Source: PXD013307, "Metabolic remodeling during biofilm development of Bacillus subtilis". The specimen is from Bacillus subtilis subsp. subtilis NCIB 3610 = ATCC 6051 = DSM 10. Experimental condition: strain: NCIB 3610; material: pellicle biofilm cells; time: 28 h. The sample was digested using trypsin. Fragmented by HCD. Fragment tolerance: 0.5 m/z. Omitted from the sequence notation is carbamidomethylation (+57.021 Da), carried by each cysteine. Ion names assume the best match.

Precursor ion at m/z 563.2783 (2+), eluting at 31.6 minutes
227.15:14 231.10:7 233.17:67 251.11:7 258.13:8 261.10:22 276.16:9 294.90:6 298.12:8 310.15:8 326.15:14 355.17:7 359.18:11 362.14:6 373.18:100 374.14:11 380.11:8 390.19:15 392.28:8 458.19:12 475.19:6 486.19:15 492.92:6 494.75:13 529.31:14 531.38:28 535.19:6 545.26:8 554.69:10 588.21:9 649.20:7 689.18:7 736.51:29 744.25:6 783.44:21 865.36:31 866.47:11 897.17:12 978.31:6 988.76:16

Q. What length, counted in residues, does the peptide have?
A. Number of residues: 9.

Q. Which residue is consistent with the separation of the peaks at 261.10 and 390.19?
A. Difference 129.09, in line with glutamate (E) (residue mass 129.04).

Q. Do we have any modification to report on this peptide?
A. Yes: oxidation on M1.

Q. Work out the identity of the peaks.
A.
m/z 373.18: y3+
m/z 233.17: a2+
m/z 865.36: y7+
m/z 736.51: y6+
m/z 261.10: b2+
m/z 486.19: y4+
m/z 390.19: b3+
m/z 866.47: y7+ isotope
m/z 374.14: y3+ isotope
m/z 276.16: y2+
m/z 258.13: y2-H2O+
m/z 355.17: y3-H2O+
m/z 649.20: y5+
m/z 362.14: a3+

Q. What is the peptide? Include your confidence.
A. M(ox)LESYLPEK
Estimated probability: 99%

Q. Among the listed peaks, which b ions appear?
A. b2 and b3.

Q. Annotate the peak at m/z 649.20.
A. m/z 649.20: y5+, the last 5 residues (YLPEK), charge 1+.